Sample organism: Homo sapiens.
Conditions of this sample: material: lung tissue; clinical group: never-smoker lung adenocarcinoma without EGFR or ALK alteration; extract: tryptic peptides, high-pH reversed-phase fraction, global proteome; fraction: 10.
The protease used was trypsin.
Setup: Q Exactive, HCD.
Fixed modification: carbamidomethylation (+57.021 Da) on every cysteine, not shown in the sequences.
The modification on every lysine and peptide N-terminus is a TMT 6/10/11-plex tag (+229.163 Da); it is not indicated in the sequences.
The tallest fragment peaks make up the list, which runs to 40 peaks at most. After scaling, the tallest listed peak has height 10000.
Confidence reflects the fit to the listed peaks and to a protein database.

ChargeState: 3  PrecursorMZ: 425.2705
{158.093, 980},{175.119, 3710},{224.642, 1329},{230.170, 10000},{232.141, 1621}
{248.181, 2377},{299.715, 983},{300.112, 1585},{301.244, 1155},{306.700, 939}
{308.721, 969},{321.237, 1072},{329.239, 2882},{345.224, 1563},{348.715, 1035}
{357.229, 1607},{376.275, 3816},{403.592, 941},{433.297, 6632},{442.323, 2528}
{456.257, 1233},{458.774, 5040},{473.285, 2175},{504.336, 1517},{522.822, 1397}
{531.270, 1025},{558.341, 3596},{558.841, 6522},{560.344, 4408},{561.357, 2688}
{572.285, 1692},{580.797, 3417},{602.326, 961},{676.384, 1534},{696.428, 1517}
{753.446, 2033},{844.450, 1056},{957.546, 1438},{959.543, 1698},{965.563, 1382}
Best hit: VLRDGAGK [99%]
Modifications: only the fixed ones
Chemical formula: C50[13C]8H102N14[15N]2O15
Precursor error: -1.8 ppm
Intensity explained: 45%
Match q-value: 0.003
Taxon: Homo sapiens
Measured neutral mass: 1272.790 Da
Peaks accounted for:
{158.093, 980} = ?,{175.119, 3710} = ?,{224.642, 1329} = ?,{230.170, 10000} = intact tag,{232.141, 1621} = ?
{248.181, 2377} = ?,{299.715, 983} = b3^2,{300.112, 1585} = ?,{301.244, 1155} = a1,{306.700, 939} = ?
{308.721, 969} = ?,{321.237, 1072} = ?,{329.239, 2882} = b1,{345.224, 1563} = ?,{348.715, 1035} = b4-NH3^2
{357.229, 1607} = b4^2,{376.275, 3816} = y1,{403.592, 941} = ?,{433.297, 6632} = y2,{442.323, 2528} = b2
{456.257, 1233} = ?,{458.774, 5040} = ?,{473.285, 2175} = y7^2,{504.336, 1517} = y3,{522.822, 1397} = ?
{531.270, 1025} = ?,{558.341, 3596} = ?,{558.841, 6522} = ?,{560.344, 4408} = ?,{561.357, 2688} = y4
{572.285, 1692} = ?,{580.797, 3417} = ?,{602.326, 961} = ?,{676.384, 1534} = y5,{696.428, 1517} = b4-NH3
{753.446, 2033} = b5-NH3,{844.450, 1056} = ?,{957.546, 1438} = ?,{959.543, 1698} = ?,{965.563, 1382} = ?